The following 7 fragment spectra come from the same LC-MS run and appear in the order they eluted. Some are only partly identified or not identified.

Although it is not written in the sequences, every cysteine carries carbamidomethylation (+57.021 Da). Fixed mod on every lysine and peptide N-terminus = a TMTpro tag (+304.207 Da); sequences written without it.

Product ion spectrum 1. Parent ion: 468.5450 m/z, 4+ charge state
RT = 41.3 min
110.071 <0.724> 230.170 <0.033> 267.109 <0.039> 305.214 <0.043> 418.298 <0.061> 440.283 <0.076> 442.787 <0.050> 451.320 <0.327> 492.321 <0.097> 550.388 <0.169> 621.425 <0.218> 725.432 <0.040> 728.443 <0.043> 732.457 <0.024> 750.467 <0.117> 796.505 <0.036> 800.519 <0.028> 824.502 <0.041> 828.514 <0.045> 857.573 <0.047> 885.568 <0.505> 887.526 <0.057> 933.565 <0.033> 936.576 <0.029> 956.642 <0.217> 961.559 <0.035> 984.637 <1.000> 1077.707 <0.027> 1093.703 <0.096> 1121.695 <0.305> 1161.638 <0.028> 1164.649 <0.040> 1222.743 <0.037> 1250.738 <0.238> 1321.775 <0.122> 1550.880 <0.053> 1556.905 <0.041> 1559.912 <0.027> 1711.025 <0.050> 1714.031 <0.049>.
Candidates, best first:
1. VVLRVEVEAVK and a sodium ion in place of a proton (+21.982 Da), position not fixed by the fragments | possible, 40%
Peak assignments:
451.320 → y1
550.388 → y2
621.425 → y3
750.467 → y4
1121.695 → b7
1250.738 → b8
1321.775 → b9
732.457 → y4-H2O
725.432 → y10-H2O++
1093.703 → a7
1222.743 → a8
305.214 → intact tag

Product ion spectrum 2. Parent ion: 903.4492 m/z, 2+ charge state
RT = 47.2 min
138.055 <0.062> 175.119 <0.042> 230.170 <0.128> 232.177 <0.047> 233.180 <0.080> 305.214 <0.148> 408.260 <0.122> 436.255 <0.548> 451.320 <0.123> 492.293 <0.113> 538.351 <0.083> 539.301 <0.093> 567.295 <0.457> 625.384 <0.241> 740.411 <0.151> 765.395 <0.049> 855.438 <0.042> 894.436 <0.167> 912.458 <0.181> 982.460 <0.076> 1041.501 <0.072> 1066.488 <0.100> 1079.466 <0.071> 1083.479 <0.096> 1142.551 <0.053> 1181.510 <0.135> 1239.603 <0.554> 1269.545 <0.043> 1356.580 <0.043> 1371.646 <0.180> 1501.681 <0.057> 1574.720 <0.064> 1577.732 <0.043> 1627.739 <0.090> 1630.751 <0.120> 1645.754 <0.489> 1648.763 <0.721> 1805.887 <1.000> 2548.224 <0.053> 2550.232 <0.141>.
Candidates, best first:
1. MMPTEGDDSSK | confident, 99%
Molecular formula: C62[13C]14H126N14[15N]4O27S2; Monoisotopic mass: 1804.8832 Da; Cleavages seen: 10 of 10; From protein: Ubiquitin carboxyl-terminal hydrolase 7 (Usp7, Q4VSI4); Species: Rattus norvegicus; Stretches of unproven order: none
Peak assignments:
451.320 → y1
538.351 → y2
625.384 → y3
740.411 → y4
855.438 → y5
912.458 → y6
1041.501 → y7
1142.551 → y8
1239.603 → y9
436.255 → b1
567.295 → b2
765.395 → b4
894.436 → b5
1066.488 → b7
1181.510 → b8
408.260 → a1
539.301 → a2
1805.887 → prec
305.214 → intact tag

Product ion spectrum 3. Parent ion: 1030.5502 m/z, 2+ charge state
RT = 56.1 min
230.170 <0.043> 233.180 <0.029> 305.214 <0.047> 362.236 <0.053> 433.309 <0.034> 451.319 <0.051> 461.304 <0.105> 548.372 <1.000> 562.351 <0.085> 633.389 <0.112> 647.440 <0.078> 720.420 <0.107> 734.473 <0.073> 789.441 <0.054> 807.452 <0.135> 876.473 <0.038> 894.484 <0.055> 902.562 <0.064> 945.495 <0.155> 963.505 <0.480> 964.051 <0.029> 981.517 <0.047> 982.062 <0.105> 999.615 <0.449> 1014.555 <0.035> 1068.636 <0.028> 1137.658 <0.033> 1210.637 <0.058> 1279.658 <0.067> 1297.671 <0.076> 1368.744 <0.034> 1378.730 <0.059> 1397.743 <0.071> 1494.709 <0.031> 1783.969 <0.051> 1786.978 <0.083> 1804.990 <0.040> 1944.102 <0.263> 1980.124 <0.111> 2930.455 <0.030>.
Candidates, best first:
1. GVTASSSS(ph)PPASVPK | confident, 99%
Molecular formula: C74[13C]14H149N18[15N]4O31P; Monoisotopic mass: 2059.0848 Da; Cleavages seen: 13 of 14; From protein: Neural cell adhesion molecule 1 (Ncam1, A0A8I6ACD2); Species: Rattus norvegicus; Stretches of unproven order: P10-A11
Peak assignments:
451.319 → y1
548.372 → y2
647.440 → y3
734.473 → y4
902.562 → y6
999.615 → y7
362.236 → b1
461.304 → b2
562.351 → b3
633.389 → b4
720.420 → b5
807.452 → b6
894.484 → b7
1068.636 → y8-H3PO4
789.441 → b6-H2O
876.473 → b7-H2O
963.505 → b8-H3PO4
1494.709 → b13-H2O
433.309 → a2
305.214 → intact tag

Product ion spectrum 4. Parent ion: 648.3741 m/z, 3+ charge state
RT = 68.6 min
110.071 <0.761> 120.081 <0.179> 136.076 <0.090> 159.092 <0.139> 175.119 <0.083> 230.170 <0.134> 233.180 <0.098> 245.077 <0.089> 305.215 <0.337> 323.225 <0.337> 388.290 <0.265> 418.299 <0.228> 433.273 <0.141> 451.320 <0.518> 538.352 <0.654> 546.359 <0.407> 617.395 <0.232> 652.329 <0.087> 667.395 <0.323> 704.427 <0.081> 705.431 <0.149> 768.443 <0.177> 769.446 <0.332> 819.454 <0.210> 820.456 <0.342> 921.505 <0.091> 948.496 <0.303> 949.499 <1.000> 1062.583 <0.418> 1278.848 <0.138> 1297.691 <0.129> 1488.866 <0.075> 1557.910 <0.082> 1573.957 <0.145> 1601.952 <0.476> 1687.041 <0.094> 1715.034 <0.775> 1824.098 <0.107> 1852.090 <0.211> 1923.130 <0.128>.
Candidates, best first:
1. LQASDELLTESK via the M+1 peak | confident, 99%
Molecular formula: C72[13C]14H146N16[15N]4O29; Monoisotopic mass: 1941.0916 Da; Cleavages seen: 10 of 11; Stretches of unproven order: none
Peak assignments:
451.320 → y1
538.352 → y2
667.395 → y3
768.443 → y4
418.299 → b1
546.359 → b2
617.395 → b3
704.427 → b4
819.454 → b5
948.496 → b6
305.215 → intact tag
705.431 → b4 iso1
769.446 → y4 iso1
820.456 → b5 iso1
949.499 → b6 iso1

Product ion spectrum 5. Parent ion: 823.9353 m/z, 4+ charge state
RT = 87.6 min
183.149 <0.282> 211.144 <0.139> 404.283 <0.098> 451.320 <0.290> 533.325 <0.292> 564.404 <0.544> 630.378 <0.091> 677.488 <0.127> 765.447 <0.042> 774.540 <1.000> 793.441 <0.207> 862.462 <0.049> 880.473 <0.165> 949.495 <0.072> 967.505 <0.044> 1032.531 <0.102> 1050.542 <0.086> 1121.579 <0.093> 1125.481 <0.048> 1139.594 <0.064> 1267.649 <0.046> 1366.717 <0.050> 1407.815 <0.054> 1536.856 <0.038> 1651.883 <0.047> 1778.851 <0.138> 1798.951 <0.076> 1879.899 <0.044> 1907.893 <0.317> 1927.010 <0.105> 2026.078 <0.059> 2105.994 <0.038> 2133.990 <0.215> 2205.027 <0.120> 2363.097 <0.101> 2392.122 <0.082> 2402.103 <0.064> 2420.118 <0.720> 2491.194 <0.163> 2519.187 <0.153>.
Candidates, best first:
1. VEPYSSTAQVQFDEPEATGGVPILK plus a sodium ion in place of a proton (+21.982 Da), site not determined | probable, 90%
From protein: Neural cell adhesion molecule 1 (Ncam1, P13596); Species: Rattus norvegicus
Peak assignments:
451.320 → y1
564.404 → y2
677.488 → y3
774.540 → y4
1536.856 → y12
1651.883 → y13
1798.951 → y14
1927.010 → y15
2026.078 → y16
404.283 → b1
533.325 → b2
630.378 → b3
793.441 → b4
880.473 → b5
967.505 → b6
1139.594 → b8
1267.649 → b9
1366.717 → b10
1907.893 → b14
2133.990 → b16
2205.027 → b17
2363.097 → b19
2420.118 → b20
2519.187 → b21
862.462 → b5-H2O
949.495 → b6-H2O
1050.542 → b7-H2O
1121.579 → b8-H2O
2402.103 → b20-H2O
765.447 → a4
1879.899 → a14
2105.994 → a16
2392.122 → a20
2491.194 → a21
183.149 → int. PI-CO
211.144 → int. PI

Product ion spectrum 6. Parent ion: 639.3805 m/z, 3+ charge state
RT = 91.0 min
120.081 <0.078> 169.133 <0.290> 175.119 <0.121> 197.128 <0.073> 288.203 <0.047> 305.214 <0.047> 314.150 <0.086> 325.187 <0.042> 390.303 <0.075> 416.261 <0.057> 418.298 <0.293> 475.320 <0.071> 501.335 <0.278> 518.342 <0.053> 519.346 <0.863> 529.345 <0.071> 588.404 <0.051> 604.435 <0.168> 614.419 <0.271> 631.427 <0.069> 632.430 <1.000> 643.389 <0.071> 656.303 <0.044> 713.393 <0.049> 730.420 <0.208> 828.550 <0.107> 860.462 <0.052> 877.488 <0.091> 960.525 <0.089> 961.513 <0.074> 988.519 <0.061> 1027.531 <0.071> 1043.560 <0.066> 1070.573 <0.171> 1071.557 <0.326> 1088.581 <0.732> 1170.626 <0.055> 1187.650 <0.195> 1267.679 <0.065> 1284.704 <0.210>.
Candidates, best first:
1. ITIPVQT(-h2o)FSNLQIR | probable, 90%
Molecular formula: C82[13C]7H147N21[15N]2O23; Monoisotopic mass: 1915.1216 Da; Cleavages seen: 13 of 13; From protein: Glial fibrillary acidic protein (Gfap, P47819); Species: Rattus norvegicus; Stretches of unproven order: none
Peak assignments:
175.119 → y1
288.203 → y2
416.261 → y3
529.345 → y4
643.389 → y5
730.420 → y6
877.488 → y7
960.525 → y8
1088.581 → y9
1187.650 → y10
1284.704 → y11
418.298 → b1
519.346 → b2
632.430 → b3
828.550 → b5
713.393 → y6-NH3
860.462 → y7-NH3
1070.573 → y9-H2O
1071.557 → y9-NH3
1170.626 → y10-NH3
1267.679 → y11-NH3
501.335 → b2-H2O
614.419 → b3-H2O
390.303 → a1
604.435 → a3
169.133 → int. PV-CO
197.128 → int. PV
325.187 → int. PVQ
120.081 → Imm-F
305.214 → intact tag

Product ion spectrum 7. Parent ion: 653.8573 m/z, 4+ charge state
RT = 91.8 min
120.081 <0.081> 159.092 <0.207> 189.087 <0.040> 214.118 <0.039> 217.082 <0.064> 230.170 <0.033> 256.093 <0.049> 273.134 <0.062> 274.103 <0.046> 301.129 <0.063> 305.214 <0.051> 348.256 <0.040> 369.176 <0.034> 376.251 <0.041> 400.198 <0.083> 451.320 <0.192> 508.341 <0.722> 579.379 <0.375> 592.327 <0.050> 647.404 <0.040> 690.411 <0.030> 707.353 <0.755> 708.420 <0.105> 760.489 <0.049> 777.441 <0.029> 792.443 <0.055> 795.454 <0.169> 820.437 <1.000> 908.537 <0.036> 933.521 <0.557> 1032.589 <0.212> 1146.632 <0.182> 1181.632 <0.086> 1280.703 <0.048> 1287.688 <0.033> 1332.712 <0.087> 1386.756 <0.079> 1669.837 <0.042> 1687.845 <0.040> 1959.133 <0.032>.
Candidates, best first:
1. ATDDIIVNWVN(deam)GTLSEAGK | probable, 90%
Molecular formula: C103[13C]14H188N24[15N]4O38; Monoisotopic mass: 2611.3990 Da; Cleavages seen: 15 of 18; From protein: Plastin-3 (Pls3, Q63598); Species: Rattus norvegicus; Stretches of unproven order: T2-D3, N11-T13
Peak assignments:
451.320 → y1
508.341 → y2
579.379 → y3
708.420 → y4
795.454 → y5
908.537 → y6
1181.632 → y9
1280.703 → y10
376.251 → b1
592.327 → b3
707.353 → b4
820.437 → b5
933.521 → b6
1032.589 → b7
1146.632 → b8
1332.712 → b9
690.411 → y4-H2O
777.441 → y5-H2O
1687.845 → b13-NH3
348.256 → a1
792.443 → a5
189.087 → int. TD-CO
214.118 → int. VN
217.082 → int. TD
256.093 → int. N(deam)GT-H2O
273.134 → int. NW-CO
274.103 → int. N(deam)GT
301.129 → int. NW
400.198 → int. VNW
159.092 → Imm-W
305.214 → intact tag

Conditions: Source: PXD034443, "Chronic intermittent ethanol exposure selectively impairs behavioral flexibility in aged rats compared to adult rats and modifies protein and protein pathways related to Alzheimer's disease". The sample is from Rattus norvegicus. Sample conditions: material: hippocampus; time: aged (70 weeks old at start); tmt mix: ethanol gavage and water gavage rats; fraction: 21. The digest was prepared with trypsin. Acquisition was done on Q Exactive HF.